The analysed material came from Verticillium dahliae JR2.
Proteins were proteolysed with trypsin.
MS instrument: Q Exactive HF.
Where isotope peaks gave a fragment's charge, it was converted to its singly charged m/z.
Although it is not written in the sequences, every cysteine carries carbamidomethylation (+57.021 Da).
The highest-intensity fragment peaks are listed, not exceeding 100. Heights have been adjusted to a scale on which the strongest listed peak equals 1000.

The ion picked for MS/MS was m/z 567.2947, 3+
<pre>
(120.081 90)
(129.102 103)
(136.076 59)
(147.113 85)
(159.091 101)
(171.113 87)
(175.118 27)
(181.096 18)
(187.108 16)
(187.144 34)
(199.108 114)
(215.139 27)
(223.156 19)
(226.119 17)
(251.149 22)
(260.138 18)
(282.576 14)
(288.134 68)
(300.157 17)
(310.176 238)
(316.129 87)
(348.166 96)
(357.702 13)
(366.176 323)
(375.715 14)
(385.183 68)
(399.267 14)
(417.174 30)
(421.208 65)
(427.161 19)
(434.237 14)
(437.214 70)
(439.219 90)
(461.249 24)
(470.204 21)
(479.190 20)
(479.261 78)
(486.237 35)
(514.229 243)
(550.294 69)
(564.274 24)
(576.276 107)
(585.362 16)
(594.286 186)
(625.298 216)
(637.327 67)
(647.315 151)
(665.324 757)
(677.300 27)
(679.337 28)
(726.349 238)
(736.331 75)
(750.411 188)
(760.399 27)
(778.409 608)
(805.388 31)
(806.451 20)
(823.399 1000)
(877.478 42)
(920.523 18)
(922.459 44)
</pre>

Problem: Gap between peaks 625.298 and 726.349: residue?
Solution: The residue mass of threonine (T) is 101.048, which matches the gap of 101.051.

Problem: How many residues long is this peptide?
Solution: The peptide has 14 residues.

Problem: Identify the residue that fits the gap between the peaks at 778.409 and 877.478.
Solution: A gap of 99.069 fits valine (V), residue mass 99.068.

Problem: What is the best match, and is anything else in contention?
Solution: {"EVHLDALVPTWEYK": "high"}

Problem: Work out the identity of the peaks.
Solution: 129.102 = y1-H2O, 136.076 = imm Y, 147.113 = y1, 159.091 = imm W, 171.113 = internal-PT-CO, 181.096 = internal-PT-H2O, 199.108 = internal-PT, 223.156 = internal-HL-CO, 251.149 = internal-HL, 260.138 = internal-TW-CO, 288.134 = internal-TW, 300.157 = internal-LDA, 310.176 = y2, 316.129 = internal-WE, 348.166 = b3-H2O, 366.176 = b3, 417.174 = internal-TWE, 421.208 = y3-H2O, 437.214 = internal-HLDA, 439.219 = y3, 461.249 = b4-H2O, 479.190 = internal-WEY, 479.261 = b4, 514.229 = internal-PTWE, 576.276 = b5-H2O, 594.286 = b5, 625.298 = y4, 637.327 = a6, 647.315 = b6-H2O, 665.324 = b6, 726.349 = y5, 750.411 = a7, 760.399 = b7-H2O, 778.409 = b7, 805.388 = y6-H2O, 823.399 = y6, 877.478 = b8, 922.459 = y7

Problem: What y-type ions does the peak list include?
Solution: y1, y2, y3, y4, y5, y6 and y7.

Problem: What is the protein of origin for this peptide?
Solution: CRAL-TRIO domain-containing protein (VDGE_00859, A0A444S9D8), residues 96 to 109; number of other genes with the same peptide: 1.

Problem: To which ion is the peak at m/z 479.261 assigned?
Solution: Assignment for m/z 479.261: b4, i.e. the first 4 residues (EVHL), charge 1+.

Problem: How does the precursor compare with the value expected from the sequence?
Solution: Calculation gives m/z 567.2945, hence an error of +0.3 ppm.